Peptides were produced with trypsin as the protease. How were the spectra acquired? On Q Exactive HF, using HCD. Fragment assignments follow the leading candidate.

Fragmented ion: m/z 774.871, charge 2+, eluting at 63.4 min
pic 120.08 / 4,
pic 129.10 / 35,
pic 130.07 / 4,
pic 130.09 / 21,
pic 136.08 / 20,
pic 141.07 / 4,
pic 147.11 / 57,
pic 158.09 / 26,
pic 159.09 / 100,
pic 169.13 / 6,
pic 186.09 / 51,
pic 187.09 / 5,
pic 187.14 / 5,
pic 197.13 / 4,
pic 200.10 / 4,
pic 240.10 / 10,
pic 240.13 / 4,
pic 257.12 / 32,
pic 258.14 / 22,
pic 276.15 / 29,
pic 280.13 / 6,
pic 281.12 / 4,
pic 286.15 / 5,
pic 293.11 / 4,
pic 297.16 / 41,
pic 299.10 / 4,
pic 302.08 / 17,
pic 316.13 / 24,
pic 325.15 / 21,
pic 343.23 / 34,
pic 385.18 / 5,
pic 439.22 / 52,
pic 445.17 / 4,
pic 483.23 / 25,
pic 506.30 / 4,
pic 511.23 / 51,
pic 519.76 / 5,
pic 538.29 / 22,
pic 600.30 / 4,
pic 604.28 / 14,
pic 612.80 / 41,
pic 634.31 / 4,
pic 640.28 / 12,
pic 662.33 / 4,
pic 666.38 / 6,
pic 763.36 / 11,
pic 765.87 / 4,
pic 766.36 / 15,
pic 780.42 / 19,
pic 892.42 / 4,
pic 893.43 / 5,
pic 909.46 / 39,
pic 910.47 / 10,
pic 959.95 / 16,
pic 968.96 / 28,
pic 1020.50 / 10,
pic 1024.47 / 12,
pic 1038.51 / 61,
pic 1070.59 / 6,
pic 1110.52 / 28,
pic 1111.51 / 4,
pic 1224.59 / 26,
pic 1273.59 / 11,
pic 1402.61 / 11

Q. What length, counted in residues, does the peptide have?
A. 12 amino acid residues.

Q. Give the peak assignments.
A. 147.11 y1; 276.15 y2; 439.22 y3; 538.29 y4; 666.38 y5; 780.42 y6; 909.46 y7; 1038.51 y8; 519.76 y8²⁺; 1224.59 y9; 612.80 y9²⁺; 662.33 y10²⁺; 325.15 b3; 511.23 b4; 640.28 b5; 1110.52 b9; 1273.59 b10; 1402.61 b11; 129.10 y1-H2O; 130.09 y1-NH3; 258.14 y2-H2O; 1020.50 y8-H2O; 604.28 y9-NH3²⁺; 297.16 a3; 483.23 a4; 765.87 prec-H2O²⁺; 766.36 prec-NH3²⁺; 286.15 VW internal; 293.11 YE internal; 316.13 WE internal; 445.17 WEE internal; 136.08 immonium Y; 159.09 immonium W

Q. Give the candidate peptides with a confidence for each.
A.
1) [Gln->pyro-Glu]-QNVWEENKVYEK: 0.99

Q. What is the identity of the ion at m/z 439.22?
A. The ion at m/z 439.22 is y3, corresponding to the last 3 residues (YEK), charge 1+.

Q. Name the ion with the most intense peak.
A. The ion immonium W gives the peak at m/z 159.09; it corresponds to the immonium ion of tryptophan.